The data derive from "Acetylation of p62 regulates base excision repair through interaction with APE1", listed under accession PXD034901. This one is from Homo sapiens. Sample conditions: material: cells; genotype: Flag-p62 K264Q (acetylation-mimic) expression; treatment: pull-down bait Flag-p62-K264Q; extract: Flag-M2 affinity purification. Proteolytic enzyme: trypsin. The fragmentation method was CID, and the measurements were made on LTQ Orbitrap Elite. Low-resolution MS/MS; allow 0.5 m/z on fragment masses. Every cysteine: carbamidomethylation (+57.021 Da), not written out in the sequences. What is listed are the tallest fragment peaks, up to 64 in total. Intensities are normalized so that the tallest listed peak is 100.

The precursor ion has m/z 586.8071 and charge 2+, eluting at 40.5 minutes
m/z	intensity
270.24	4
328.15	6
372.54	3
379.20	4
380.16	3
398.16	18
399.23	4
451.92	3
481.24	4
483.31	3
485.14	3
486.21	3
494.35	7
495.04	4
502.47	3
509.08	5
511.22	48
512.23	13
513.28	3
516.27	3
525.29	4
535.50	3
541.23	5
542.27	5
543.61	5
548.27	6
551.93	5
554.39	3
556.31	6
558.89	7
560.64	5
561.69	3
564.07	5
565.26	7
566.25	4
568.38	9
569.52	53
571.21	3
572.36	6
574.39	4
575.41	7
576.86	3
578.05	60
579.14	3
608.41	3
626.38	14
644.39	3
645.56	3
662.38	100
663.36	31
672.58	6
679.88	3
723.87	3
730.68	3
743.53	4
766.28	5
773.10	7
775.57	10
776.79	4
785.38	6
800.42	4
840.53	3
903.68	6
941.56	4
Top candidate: [Formyl]-LQQLPADFGR (0.90)
Mods: formylation on the N-terminus | Molecular formula: C52H81N15O16 | Error: +0.9 ppm | Matched intensity: 54% | Cleavages seen: 6 of 9 | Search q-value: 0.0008 | From protein: Leucine-rich repeat-containing protein 59 (LRRC59, Q96AG4)
Fragment assignments:
| m/z | ion |
|---|---|
| 662.38 | y6 |
| 578.05 | parent-H2O++ |
| 511.22 | b4 |
| 663.36 | y6 isotope |
| 398.16 | b3 |
| 512.23 | b4 isotope |
| 775.57 | y7 |
| 565.26 | y5 |
| 548.27 | y5-NH3 |
| 941.56 | b8 |
| 399.23 | b3 isotope |
| 270.24 | b2 |
| 379.20 | y3 |
| 483.31 | a4 |
| 608.41 | b5 |
| 644.39 | y6-H2O |